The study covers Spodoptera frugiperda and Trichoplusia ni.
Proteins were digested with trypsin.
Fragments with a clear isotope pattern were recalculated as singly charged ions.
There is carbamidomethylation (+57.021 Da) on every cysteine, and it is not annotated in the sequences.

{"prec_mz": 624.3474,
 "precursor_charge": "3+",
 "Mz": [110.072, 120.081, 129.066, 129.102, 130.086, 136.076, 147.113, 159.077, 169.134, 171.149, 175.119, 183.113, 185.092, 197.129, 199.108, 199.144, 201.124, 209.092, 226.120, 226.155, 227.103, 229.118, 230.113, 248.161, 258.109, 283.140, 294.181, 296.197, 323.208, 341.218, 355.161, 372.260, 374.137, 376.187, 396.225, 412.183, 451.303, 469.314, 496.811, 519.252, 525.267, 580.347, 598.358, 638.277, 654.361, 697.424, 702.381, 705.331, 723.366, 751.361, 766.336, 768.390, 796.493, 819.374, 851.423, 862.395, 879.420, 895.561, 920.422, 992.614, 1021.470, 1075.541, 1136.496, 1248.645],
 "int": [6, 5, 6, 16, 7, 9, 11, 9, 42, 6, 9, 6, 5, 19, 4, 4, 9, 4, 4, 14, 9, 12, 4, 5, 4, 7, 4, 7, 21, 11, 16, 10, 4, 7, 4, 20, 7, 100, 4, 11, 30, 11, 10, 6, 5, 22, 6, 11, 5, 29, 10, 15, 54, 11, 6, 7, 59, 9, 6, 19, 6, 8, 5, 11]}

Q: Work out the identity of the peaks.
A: y1-H2O+ (129.102), y1-NH3+ (130.086), y1+ (147.113), internal-PV-CO (169.134), internal-VV-CO (171.149), internal-PV (197.129), internal-EP-CO (199.108), internal-VV (199.144), internal-VE-CO (201.124), internal-EP-H2O (209.092), internal-QP (226.120), internal-PK (226.155), internal-EP (227.103), internal-VE (229.118), internal-QE-CO (230.113), internal-QE (258.109), internal-PGQ (283.140), internal-PVV (296.197), internal-PPK (323.208), internal-QEP (355.161), y3+ (372.260), b4+ (396.225), internal-PGQE (412.183), y4-H2O+ (451.303), y4+ (469.314), y9++ (496.811), b5+ (525.267), y5-H2O+ (580.347), y5+ (598.358), internal-PGQEPE (638.277), y6+ (697.424), a7+ (723.366), b7+ (751.361), y7+ (796.493), a8+ (851.423), b8-NH3+ (862.395), b8+ (879.420), y8+ (895.561), y9+ (992.614), b10+ (1075.541)

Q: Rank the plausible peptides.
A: IPGQEPEQPVVVEPPKK
Reliability: 0.99

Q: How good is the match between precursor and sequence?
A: Referenced to the computed m/z of 624.3473, the error is +0.2 ppm.

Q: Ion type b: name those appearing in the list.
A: b4, b5, b7, b8 and b10.

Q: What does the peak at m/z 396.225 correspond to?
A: The m/z 396.225 peak is b4+, meaning the first 4 residues (IPGQ), charge 1+.